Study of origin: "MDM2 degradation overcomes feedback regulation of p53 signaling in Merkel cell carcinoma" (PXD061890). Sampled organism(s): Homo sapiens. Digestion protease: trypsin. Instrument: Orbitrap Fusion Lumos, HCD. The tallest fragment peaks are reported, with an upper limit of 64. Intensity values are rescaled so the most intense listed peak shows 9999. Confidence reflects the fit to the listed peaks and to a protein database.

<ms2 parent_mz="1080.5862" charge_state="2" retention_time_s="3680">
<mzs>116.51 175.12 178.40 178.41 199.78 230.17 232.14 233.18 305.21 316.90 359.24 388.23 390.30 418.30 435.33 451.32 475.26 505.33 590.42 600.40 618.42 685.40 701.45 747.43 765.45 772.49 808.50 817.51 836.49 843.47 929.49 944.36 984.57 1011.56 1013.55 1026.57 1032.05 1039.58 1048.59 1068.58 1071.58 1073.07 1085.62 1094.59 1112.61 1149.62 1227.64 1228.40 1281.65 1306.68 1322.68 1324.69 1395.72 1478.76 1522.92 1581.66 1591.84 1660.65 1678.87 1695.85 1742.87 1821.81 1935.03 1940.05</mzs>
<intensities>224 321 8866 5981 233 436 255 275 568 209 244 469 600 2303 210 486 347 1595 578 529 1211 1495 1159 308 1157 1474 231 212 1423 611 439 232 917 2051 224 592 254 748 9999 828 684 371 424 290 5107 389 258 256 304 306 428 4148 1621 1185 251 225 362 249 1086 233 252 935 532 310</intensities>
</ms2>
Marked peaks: 175.12 -> y(1) +R, 232.14 -> y(2) +G, 388.23 -> y(4) +GV, 475.26 -> y(5) +S, 685.40 -> y(7) +PL, 843.47 -> y(9) +GT, 1011.56 -> y(11) +PA, 1112.61 -> y(12) +T, 1227.64 -> y(13) +D, 1324.69 -> y(14) +P, 1395.72 -> y(15) +A, 1742.87 -> y(18) +SLM[+15.9949], 418.30 -> b(1) +[+304.2071]-L, 505.33 -> b(2) +S, 618.42 -> b(3) +L, 765.45 -> b(4) +M[+15.9949], 836.49 -> b(5) +A, 1149.62 -> b(8) +PDT, 1094.59 -> y(12)-H2O, 1306.68 -> y(14)-H2O, 1478.76 -> y(16)-CH4SO, 1591.84 -> y(17)-CH4SO, 1678.87 -> y(18)-CH4SO, 600.40 -> b(3)-H2O, 701.45 -> b(4)-CH4SO, 747.43 -> b(4)-H2O, 772.49 -> b(5)-CH4SO, 984.57 -> b(7)-CH4SO, 1085.62 -> b(8)-CH4SO, 390.30 -> a(1), 590.42 -> a(3), 808.50 -> a(5), 1048.59 -> prec-CH4SO^2+, 1071.58 -> prec-H2O^2+, 305.21 -> whole tag
Shortlist:
* [+304.2071]-LSLM[+15.9949]APDTPAGTPLSGVGR (99%)
PTMs: a TMTpro tag on the N-terminus and oxidation on M4; Elemental formula: C87[13C]7H159N23[15N]2O30S; Calculated mass: 2159.1581 Da; Matched intensity: 65%; Cleavages seen: 14 of 18; From protein: Bromodomain and PHD finger-containing protein 3 (BRPF3, Q9ULD4); Residues: 907-925; Observed mass: 2159.158 Da; Residues whose order the peaks leave open: P9-A10, G11-T12, P13-L14, G16-V17